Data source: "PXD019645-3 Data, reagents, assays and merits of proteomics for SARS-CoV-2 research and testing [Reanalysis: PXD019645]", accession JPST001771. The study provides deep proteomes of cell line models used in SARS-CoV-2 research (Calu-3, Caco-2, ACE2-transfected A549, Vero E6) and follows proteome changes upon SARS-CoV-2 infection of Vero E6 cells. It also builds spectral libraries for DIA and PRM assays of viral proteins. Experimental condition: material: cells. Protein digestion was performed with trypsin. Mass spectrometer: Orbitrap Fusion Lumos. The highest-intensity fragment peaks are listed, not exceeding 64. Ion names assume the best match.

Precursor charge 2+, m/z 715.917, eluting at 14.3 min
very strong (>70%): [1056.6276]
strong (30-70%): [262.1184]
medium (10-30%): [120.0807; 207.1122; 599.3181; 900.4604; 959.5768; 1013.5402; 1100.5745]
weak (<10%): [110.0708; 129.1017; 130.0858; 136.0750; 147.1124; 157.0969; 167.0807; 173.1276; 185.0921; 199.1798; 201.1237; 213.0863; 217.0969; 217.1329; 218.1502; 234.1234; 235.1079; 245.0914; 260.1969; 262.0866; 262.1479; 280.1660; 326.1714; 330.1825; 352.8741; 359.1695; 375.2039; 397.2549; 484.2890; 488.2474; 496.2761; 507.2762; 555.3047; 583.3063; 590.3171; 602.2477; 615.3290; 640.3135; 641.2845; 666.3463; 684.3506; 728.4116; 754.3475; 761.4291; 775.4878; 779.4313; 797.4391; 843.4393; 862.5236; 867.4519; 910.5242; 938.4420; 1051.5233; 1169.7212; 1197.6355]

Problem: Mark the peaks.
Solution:
y1	147.11
y2	260.20
y7	775.49
y8	862.52
y9	959.58
y10	1056.63
y11	1169.72
b2	262.12
b3	375.20
y1-H2O	129.10
y1-NH3	130.09
b2-NH3	245.09
a2	234.12
int(PS-CO)	157.10
int(PS-H2O)	167.08
int(LS-CO)	173.13
int(PS)	185.09
int(LS)	201.12
int(PPSTL)	496.28
int(PPSTLS)	583.31
immonium F	120.08

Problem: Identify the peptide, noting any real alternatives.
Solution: {"FNIPPSTLSTILK": "very high"}